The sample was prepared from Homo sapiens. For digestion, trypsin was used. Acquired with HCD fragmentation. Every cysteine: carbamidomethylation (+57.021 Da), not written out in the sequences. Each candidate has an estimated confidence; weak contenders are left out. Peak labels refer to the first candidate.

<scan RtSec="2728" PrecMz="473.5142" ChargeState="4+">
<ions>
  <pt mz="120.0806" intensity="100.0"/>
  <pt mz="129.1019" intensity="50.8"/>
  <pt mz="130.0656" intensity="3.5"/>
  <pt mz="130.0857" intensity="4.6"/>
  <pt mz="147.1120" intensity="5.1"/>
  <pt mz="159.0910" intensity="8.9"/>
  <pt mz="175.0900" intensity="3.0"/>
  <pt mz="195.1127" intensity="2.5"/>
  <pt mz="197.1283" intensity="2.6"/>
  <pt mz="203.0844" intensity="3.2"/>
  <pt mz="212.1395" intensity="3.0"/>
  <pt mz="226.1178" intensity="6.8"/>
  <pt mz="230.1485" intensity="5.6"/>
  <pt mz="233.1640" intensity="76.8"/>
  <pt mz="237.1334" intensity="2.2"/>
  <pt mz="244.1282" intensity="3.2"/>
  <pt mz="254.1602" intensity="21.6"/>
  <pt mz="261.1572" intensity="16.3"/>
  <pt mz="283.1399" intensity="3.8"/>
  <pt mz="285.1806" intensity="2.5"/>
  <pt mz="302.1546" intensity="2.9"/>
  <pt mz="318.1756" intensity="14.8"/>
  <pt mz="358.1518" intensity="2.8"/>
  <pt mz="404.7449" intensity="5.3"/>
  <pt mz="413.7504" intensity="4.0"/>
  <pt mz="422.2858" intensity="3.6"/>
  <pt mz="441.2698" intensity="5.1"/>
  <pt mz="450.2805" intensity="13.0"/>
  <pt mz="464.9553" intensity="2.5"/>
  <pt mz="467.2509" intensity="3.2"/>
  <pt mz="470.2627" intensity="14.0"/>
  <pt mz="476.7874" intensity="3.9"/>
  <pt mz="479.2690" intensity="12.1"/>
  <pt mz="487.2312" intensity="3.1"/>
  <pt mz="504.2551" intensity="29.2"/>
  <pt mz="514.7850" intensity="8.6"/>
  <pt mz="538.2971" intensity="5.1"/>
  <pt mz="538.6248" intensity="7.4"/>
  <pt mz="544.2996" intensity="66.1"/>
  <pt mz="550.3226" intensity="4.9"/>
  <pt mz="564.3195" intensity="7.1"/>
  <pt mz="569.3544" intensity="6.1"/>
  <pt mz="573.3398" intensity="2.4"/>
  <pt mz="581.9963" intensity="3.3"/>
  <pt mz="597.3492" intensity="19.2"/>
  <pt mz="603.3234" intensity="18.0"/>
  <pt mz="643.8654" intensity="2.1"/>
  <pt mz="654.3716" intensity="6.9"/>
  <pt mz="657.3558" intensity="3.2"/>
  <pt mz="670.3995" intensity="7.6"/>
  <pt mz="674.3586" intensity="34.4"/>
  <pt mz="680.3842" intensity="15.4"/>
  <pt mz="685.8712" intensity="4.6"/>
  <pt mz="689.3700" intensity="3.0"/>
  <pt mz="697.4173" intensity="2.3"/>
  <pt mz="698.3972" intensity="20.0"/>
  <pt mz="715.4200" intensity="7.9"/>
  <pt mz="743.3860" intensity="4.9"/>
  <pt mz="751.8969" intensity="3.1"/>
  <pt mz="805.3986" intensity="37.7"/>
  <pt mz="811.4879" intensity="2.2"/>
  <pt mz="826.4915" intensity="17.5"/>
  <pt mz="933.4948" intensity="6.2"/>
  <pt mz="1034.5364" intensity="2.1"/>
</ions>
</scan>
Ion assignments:
imm(F)	120.08
y1-H2O	129.10
y1-NH3	130.09
y1	147.11
imm(W)	159.09
internal MA-CO	175.09
internal PV	197.13
internal MA	203.08
internal TK-H2O	212.14
internal TK	230.15
a2	233.16
y2-NH3	244.13
internal PR	254.16
b2	261.16
internal MAV	302.15
y3	318.18
internal WGN	358.15
internal PRPV	450.28
y8++	467.25
y4-NH3	487.23
y4	504.26
b14+++	544.30
internal PVFTK	573.34
y15+++	582.00
internal PRPVF	597.35
y5	603.32
y6	674.36
y12++	689.37
internal PRPVFT	698.40
y7	805.40
y8	933.49
y9	1034.54
Shortlist:
1. FLPRPVFTKMAVWGNK 99%
PTMs: none; Chemical formula: C91H139N23O19S; Calculated monoisotopic mass: 1890.0338 Da; Mass error: -3.2 ppm; Matched intensity: 76%; Bonds covered: 12 of 15; Observed mass: 1890.028 Da; Residues whose order the peaks leave open: P3-R4, P5-F7